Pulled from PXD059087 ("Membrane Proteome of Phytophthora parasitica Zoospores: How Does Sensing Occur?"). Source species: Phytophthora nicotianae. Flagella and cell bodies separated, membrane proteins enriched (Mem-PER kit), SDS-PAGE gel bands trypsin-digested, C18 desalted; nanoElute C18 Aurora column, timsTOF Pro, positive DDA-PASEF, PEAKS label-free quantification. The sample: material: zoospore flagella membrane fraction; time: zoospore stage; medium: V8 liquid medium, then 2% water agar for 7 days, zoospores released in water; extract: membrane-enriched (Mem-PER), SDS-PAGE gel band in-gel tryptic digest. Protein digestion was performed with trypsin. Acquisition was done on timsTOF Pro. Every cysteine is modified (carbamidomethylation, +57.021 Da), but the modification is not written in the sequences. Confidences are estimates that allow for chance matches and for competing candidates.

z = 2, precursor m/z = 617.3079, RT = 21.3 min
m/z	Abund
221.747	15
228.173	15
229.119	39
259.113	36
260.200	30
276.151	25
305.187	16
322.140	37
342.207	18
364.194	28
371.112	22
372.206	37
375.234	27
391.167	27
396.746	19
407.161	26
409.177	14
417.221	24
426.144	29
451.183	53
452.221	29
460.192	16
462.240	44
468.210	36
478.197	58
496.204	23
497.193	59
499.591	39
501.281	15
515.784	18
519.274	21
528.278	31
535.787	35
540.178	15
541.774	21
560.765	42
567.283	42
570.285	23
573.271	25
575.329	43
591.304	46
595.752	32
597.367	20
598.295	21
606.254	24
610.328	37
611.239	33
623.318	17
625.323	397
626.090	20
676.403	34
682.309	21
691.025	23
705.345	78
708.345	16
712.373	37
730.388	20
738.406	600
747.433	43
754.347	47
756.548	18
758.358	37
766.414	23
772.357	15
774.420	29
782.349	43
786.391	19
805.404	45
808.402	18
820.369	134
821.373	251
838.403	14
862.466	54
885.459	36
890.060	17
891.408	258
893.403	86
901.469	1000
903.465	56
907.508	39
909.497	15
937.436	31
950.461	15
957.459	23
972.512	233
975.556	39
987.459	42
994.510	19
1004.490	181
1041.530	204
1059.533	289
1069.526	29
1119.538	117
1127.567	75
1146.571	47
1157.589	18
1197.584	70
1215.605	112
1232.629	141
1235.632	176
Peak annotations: 260.20 [y2 +LK], 625.32 [y5 +YSD], 738.41 [y6 +L], 901.47 [y7 +Y], 972.51 [y8 +A], 1059.53 [y9 +S], 1146.57 [y10 +S], 496.20 [b5], 772.36 [b7 +LY], 1041.53 [y9-H2O], 478.20 [b5-H2O], 754.35 [b7-H2O], 468.21 [a5], 229.12 [int(DL)], 322.14 [int(SAY)]
What it could be:
1. SSSAYLYSDLK | 99%
Modified residues: none; Formula: C55H84N12O20; Error: +7.1 ppm; Explained intensity: 45%; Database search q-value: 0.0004; Taxon: Phytophthora nicotianae; Stretches of unproven order: S8-D9, L10-K11